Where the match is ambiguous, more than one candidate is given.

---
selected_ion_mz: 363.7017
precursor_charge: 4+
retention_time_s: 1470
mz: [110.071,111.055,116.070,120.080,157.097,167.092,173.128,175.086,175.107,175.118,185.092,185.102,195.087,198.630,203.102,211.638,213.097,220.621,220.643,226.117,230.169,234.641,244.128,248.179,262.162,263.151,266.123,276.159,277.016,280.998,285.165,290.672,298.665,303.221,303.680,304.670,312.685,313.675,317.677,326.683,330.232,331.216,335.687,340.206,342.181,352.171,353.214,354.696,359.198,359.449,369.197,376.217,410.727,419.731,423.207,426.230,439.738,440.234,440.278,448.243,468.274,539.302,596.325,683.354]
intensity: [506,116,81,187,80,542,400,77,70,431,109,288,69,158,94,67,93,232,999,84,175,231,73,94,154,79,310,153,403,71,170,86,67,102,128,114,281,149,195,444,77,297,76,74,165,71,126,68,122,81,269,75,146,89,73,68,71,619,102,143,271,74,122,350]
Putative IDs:
1. [TMT6plex]-THTTVSGVAH[Carbamidomethyl]R (prob. 90%)
PTMs: a TMT 6/10/11-plex tag on the N-terminus and carbamidomethylation on H10 | Formula: C58[13C]4H103N20[15N]O19 | Precursor mass error: -4.6 ppm | Bonds covered: 10 of 10 | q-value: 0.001 | Observed mass: 1450.778 Da
Peaks accounted for:
* 175.118 = y1
* 369.197 = y2
* 185.102 = y2++
* 440.234 = y3
* 220.621 = y3++
* 539.302 = y4
* 596.325 = y5
* 298.665 = y5++
* 683.354 = y6
* 342.181 = y6++
* 331.216 = b1
* 468.274 = b2
* 234.641 = b2++
* 285.165 = b3++
* 335.687 = b4++
* 352.171 = y2-NH3
* 423.207 = y3-NH3
* 276.159 = b3-H2O++
* 326.683 = b4-H2O++
* 376.217 = b5-H2O++
* 419.731 = b6-H2O++
* 448.243 = b7-H2O++
* 303.221 = a1
* 440.278 = a2
* 359.198 = prec-H2O++++
* 359.449 = prec-NH3++++
* 157.097 = internal GV
* 175.107 = internal TT-CO
* 185.092 = internal TT-H2O
* 203.102 = internal TT
* 226.117 = internal VSG-H2O
* 244.128 = internal VSG
* 266.123 = internal AH[Carbamidomethyl]
* 110.071 = immonium H
* 230.169 = tag ion

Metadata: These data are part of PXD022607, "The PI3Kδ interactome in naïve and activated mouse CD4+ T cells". Sampled organism(s): Mus musculus. Sample details: material: CD4+ T cell blasts; extract: streptavidin affinity purification; mixed: p110δ-AviTag vs control pull-down, unstimulated vs TCR-stimulated. Protein cleavage by trypsin. Which instrument and fragmentation? Q Exactive Plus and HCD.